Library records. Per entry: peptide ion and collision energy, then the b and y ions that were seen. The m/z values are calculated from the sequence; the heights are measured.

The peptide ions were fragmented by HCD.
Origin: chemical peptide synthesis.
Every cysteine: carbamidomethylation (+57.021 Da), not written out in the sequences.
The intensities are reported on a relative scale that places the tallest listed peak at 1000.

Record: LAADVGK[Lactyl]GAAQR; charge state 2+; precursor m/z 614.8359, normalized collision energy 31
1115.580; 54 y11
1044.543; 277 y10
973.506; 214 y9
858.479; 304 y8
784.420; 22 b8
759.411; 1000 y7
727.398; 2 b7
702.389; 163 y6
558.294; 10 y11²⁺
527.282; 15 b6
522.775; 37 y10²⁺
502.273; 532 y5
487.257; 10 y9²⁺
470.261; 26 b5
445.252; 68 y4
429.743; 81 y8²⁺
428.232; 28 b9²⁺
380.209; 21 y7²⁺
374.215; 108 y3
371.193; 257 b4
351.698; 7 y6²⁺
303.178; 51 y2
256.166; 138 b3
185.128; 556 b2
175.119; 235 y1

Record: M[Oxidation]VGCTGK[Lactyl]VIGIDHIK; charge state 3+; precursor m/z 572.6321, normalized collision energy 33
1252.726; 33 y11
1151.678; 69 y10
1094.657; 33 y9
894.541; 324 y8
795.472; 735 y7
682.388; 1000 y6
626.867; 16 y11²⁺
625.367; 109 y5
622.232; 64 b6
576.343; 15 y10²⁺
565.211; 18 b5
512.283; 156 y4
398.240; 75 y7²⁺
397.256; 214 y3
341.698; 36 y6²⁺
313.187; 19 y5²⁺
304.133; 52 b3
260.197; 66 y2
247.111; 112 b2
147.113; 104 y1

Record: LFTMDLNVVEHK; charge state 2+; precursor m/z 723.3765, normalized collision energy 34
1185.593; 854 y10
1084.546; 492 y9
953.505; 862 y8
838.478; 354 y7
725.394; 365 y6
611.351; 122 y5
593.300; 99 y10²⁺
512.283; 395 y4
413.214; 244 y3
362.207; 211 b3
284.172; 543 y2
261.160; 996 b2
147.113; 1000 y1

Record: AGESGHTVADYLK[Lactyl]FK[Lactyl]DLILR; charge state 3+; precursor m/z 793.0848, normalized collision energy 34
1201.548; 278 b12
1176.699; 294 y8
1088.464; 272 b11
1045.526; 244 b18²⁺
976.583; 732 y7
932.442; 160 b16²⁺
925.401; 202 b10
829.514; 323 y6
629.398; 332 y5
514.371; 215 y4
370.172; 125 b8²⁺
288.203; 302 y2
270.114; 134 b6²⁺
258.108; 180 b3
175.119; 1000 y1

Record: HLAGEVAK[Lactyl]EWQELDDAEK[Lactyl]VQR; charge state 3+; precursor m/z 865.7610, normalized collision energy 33
1588.760; 195 y12
1274.622; 573 y10
1193.595; 186 b10
1145.580; 500 y9
1032.496; 867 y8
1007.516; 1000 b9
917.469; 455 y7
878.473; 447 b8
802.442; 470 y6
731.405; 296 y5
678.357; 344 b7
607.320; 450 b6
602.362; 382 y4
597.301; 105 b10²⁺
508.251; 164 b5
402.246; 251 y3
304.164; 196 b6²⁺
303.178; 494 y2
251.150; 344 b2
175.119; 674 y1

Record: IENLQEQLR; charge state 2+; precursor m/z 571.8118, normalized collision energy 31
1029.532; 246 y8
968.505; 8 b8
900.490; 1000 y7
786.447; 261 y6
727.362; 8 b6
673.363; 704 y5
598.320; 11 b5
545.304; 348 y4
470.261; 149 b4
416.262; 145 y3
357.177; 528 b3
337.185; 17 y5²⁺
288.203; 113 y2
243.134; 543 b2

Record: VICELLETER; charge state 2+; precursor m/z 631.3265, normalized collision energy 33
1049.493; 1000 y8
889.463; 272 y7
760.420; 431 y6
647.336; 351 y5
534.252; 136 y4
405.209; 89 y3
373.190; 133 b3
213.160; 199 b2
175.119; 856 y1

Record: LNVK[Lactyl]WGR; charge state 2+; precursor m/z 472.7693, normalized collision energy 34
831.447; 697 y6
717.404; 953 y5
618.336; 1000 y4
527.319; 20 b4
418.220; 854 y3
416.227; 7 y6²⁺
359.206; 132 y5²⁺
327.203; 80 b3
309.672; 40 y4²⁺
232.140; 203 y2
228.134; 660 b2
175.119; 266 y1

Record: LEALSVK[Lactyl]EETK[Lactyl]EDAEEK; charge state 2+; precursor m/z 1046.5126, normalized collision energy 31
1665.770; 48 y13
1578.738; 136 y12
1479.670; 344 y11
1372.721; 23 b11
1279.554; 379 y10
1150.511; 30 y9
1021.468; 473 y8
973.460; 24 b16²⁺
925.449; 141 y15²⁺
920.421; 359 y7
889.931; 98 y14²⁺
833.389; 28 y13²⁺
789.873; 63 y12²⁺
740.339; 70 y11²⁺
720.305; 36 y6
613.356; 59 b6
591.262; 498 y5
514.287; 50 b5
476.235; 138 y4
427.255; 282 b4
405.198; 82 y3
314.171; 1000 b3
276.155; 192 y2
243.134; 508 b2
147.113; 110 y1

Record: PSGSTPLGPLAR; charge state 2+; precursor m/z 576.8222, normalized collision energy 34
1055.584; 571 y11
968.552; 402 y10
911.531; 113 y9
824.499; 184 y8
723.451; 1000 y7
697.352; 11 b8
626.398; 56 y6
528.296; 10 y11²⁺
513.314; 176 y5
456.293; 62 y4
430.193; 48 b5
412.753; 11 y8²⁺
362.229; 62 y7²⁺
329.146; 97 b4
246.156; 15 y2
242.114; 105 b3
185.092; 192 b2
175.119; 135 y1

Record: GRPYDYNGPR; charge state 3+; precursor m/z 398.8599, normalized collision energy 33
752.336; 62 b6
721.326; 16 y6
606.299; 87 y5
589.273; 1000 b5
474.246; 130 b4
443.236; 445 y4
376.672; 8 b6²⁺
329.193; 438 y3
311.183; 41 b3
295.140; 38 b5²⁺
272.172; 122 y2
222.122; 5 y4²⁺
214.130; 211 b2
175.119; 217 y1
165.100; 10 y3²⁺
136.589; 31 y2²⁺